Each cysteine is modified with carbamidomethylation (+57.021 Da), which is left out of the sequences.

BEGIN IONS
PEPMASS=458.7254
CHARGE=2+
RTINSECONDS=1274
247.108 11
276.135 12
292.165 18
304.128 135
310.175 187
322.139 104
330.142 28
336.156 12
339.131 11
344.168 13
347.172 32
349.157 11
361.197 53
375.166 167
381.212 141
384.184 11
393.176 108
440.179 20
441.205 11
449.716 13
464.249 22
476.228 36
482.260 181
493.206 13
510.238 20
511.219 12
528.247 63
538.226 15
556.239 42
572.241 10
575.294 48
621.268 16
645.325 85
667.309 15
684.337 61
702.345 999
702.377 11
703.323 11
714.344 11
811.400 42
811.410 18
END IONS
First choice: DVGYTAYK, probability 0.99
Calculated mass: 915.4338 Da
Precursor neutral mass: 915.436 Da
Order not fixed by the main ion series: D1-V2, Y7-K8
Peak labels: 292.165 [y2-H2O] | 304.128 [internal GYT-H2O] | 310.175 [y2] | 322.139 [internal GYT] | 336.156 [internal YTA] | 381.212 [y3] | 393.176 [internal GYTA] | 449.716 [precursor-H2O++] | 464.249 [y4-H2O] | 482.260 [y4] | 645.325 [y5] | 684.337 [y6-H2O] | 702.345 [y6]

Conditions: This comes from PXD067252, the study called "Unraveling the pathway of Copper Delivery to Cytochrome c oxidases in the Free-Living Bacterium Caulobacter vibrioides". Organism(s): Caulobacter vibrioides NA1000. The sample: strain: NA1000; material: whole cells. The peptides result from digestion with trypsin. Acquired on timsTOF Pro.